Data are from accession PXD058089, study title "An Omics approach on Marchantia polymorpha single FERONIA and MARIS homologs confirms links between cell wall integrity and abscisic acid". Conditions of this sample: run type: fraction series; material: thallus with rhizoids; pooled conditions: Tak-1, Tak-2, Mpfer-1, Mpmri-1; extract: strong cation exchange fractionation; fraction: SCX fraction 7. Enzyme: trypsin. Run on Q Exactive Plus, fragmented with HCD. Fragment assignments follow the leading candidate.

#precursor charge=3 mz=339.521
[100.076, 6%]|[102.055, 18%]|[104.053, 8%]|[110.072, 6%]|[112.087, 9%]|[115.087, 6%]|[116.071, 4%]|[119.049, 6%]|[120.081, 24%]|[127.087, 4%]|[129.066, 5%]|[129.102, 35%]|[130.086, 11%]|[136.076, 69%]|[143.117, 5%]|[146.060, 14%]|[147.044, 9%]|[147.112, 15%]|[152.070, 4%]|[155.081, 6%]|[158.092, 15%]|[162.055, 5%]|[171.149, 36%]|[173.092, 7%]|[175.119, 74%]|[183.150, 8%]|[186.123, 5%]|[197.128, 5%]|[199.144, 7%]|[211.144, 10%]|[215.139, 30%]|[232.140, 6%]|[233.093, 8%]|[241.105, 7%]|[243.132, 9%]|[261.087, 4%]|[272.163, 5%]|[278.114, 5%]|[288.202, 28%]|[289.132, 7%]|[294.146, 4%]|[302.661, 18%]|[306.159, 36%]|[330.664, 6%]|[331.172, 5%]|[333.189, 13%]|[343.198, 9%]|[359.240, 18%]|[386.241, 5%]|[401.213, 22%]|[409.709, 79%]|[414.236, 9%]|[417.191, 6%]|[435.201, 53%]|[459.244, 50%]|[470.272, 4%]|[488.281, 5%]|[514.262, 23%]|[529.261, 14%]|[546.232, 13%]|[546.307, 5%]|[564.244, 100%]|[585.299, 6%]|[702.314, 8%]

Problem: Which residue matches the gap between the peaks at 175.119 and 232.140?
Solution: The residue matching the gap of 57.021 is glycine (G), residue mass 57.021.

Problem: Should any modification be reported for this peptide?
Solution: Nope.

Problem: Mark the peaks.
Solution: 175.12 = y1+ | 232.14 = y2+ | 333.19 = y3+ | 302.66 = y5++ | 409.71 = y7++ | 459.24 = y8++ | 199.14 = b2+ | 158.09 = y1-NH3+ | 294.15 = y5-NH3++ | 702.31 = y6-NH3+ | 171.15 = a2+ | 470.27 = int(VVDR) | 112.09 = immonium R-NH3

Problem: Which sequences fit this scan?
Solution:
* VVVDRDTGR [0.99]

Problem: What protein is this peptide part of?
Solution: Uncharacterized protein (AXG93_1175s1590, A0A176VMH6), residues 82 to 90 (not unique: other genes encoding it, 1).

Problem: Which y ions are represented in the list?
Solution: y1, y2, y3, y5, y7 and y8.

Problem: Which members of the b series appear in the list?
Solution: b2.